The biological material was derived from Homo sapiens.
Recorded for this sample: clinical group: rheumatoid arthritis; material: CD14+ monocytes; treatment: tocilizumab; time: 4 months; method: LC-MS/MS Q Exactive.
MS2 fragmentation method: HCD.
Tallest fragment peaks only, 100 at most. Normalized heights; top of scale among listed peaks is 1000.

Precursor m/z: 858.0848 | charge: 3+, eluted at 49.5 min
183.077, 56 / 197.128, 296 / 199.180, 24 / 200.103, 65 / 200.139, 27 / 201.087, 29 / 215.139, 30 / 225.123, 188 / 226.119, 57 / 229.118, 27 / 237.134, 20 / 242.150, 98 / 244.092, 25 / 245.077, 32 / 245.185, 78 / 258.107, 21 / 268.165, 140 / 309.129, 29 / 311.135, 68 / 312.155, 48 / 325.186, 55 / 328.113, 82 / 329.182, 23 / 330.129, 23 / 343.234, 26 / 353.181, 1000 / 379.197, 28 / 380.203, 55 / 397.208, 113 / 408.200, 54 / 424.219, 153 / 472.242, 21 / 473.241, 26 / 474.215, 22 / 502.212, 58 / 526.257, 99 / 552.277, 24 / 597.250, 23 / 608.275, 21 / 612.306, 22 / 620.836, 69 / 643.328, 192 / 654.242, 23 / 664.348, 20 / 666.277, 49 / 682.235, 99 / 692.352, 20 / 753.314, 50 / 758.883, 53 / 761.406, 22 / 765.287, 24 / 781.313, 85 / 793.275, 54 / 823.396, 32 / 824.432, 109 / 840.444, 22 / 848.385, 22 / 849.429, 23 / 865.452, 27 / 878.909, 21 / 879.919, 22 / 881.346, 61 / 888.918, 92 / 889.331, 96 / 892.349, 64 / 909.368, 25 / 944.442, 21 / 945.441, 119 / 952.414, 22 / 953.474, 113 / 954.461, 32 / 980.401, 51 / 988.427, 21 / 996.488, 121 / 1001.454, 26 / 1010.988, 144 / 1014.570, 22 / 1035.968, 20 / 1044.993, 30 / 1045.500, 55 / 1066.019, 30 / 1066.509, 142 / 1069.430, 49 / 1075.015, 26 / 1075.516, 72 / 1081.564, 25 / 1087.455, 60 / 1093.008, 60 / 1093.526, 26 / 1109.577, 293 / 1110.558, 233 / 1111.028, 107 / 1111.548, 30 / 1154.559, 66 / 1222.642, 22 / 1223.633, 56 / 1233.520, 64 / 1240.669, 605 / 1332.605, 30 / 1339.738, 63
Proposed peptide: (pyro)-QLQAQDEEGGGHVPERPKQEMLL (strong)
Molecular formula: C109H174N32O38S
Calculated monoisotopic mass: 2571.2388 Da
Precursor mass error: -2.4 ppm
Cleavages seen: 10 of 22
Protein match: Lymphocyte-specific protein 1 (LSP1, P33241)
Measured neutral mass: 2571.233 Da
Residues the ladder does not order: Q1-L2, G9-H12, P14-E15, R16-M21
Assignments:
- 197.128: a2
- 200.103: int. QA
- 225.123: b2
- 237.134: int. HV
- 242.150: int. LQ
- 244.092: int. QD
- 245.077: int. DE
- 245.185: y2
- 258.107: int. QE
- 309.129: int. GGGH
- 325.186: a3
- 353.181: b3
- 424.219: b4
- 552.277: b5
- 620.836: y10²⁺
- 824.432: y15²⁺
- 953.474: y17²⁺
- 1010.988: y18²⁺
- 1014.570: y8
- 1066.019: y19-H2O²⁺
- 1066.509: y19-NH3²⁺
- 1075.015: y19²⁺
- 1223.633: y10-NH3
- 1233.520: b12
- 1240.669: y10
- 1339.738: y11